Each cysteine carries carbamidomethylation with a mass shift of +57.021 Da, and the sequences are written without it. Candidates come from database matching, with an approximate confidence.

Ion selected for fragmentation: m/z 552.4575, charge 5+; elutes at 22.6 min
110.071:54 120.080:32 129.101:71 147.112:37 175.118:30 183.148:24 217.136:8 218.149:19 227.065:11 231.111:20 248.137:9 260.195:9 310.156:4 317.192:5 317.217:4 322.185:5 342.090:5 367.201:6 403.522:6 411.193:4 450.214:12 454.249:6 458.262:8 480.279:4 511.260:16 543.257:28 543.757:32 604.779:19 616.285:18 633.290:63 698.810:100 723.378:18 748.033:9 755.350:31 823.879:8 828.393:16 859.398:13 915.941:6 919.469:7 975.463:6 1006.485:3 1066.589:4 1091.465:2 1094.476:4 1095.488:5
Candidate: QDDGTGPEKIAHIMGPPDRCEHAAR (prob. 0.99)
Modifications: only the fixed ones; Elemental formula: C113H180N38O39S2; Explained intensity: 51%; Cleavages seen: 12 of 24; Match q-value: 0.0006; From protein: Far upstream element-binding protein 2 (KHSRP, Q92945); Measured neutral mass: 2757.251 Da
Assignments: {"imm. H": 110.071, "y1": 175.118, "b2-NH3": 227.065, "y3": 317.192, "internal-IAH": 322.185, "b3-NH3": 342.090, "y10+++": 403.522, "y7++": 450.214, "y4": 454.249, "y10++": 604.779, "b12-H2O++": 616.285, "y11++": 633.290, "y12++": 698.810, "y20+++": 748.033, "y13++": 755.350, "y14++": 823.879, "y15++": 859.398, "y16++": 915.941, "y9-NH3": 1094.476, "b11-NH3": 1095.488}

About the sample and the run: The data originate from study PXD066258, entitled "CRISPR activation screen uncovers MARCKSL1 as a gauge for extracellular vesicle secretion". Biological source: Homo sapiens. Cleavage enzyme: trypsin. Fragmented using HCD.